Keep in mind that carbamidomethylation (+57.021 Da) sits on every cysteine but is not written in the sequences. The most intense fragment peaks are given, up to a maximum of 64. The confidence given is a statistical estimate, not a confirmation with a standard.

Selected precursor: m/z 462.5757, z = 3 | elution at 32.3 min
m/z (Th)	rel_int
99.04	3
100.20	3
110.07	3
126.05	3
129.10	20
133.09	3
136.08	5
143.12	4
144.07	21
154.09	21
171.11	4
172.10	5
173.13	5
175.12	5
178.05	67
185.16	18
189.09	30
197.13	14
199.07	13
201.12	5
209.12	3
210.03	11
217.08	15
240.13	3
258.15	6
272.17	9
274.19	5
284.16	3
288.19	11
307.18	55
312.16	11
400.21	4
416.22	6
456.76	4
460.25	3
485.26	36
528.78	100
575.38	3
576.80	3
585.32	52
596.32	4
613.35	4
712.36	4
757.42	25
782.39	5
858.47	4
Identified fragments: 175.12 y1 +R; 272.17 y2 +P; 613.35 y5 +GQR; 307.18 y5 2+; 400.21 y7 2+ +AD; 456.76 y8 2+ +L; 485.26 y9 2+ +G; 528.78 y10 2+ +S; 585.32 y11 2+ +L; 217.08 b2 +DT; 596.32 y5-NH3; 782.39 y7-NH3; 576.80 y11-NH3 2+; 199.07 b2-H2O; 312.16 b3-H2O; 189.09 a2; 143.12 int. GL-CO; 171.11 int. GL; 173.13 int. LS-CO; 201.12 int. LS; 240.13 int. LSG-H2O; 258.15 int. LSG
Ranked matches:
1. DTLSGLADGQRPR 99%
PTMs: none; Theoretical neutral mass: 1384.7059 Da; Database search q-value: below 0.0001; Source protein: carbonic anhydrase (RAM_11285, A0A9R0NUD6); Position in protein: 539-551; Species: Amycolatopsis mediterranei

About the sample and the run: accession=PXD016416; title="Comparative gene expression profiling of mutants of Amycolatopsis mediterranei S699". The sample material stems from Amycolatopsis mediterranei S699. Conditions of this sample: material: cells. Digestion protease: trypsin. These spectra were measured on Q Exactive.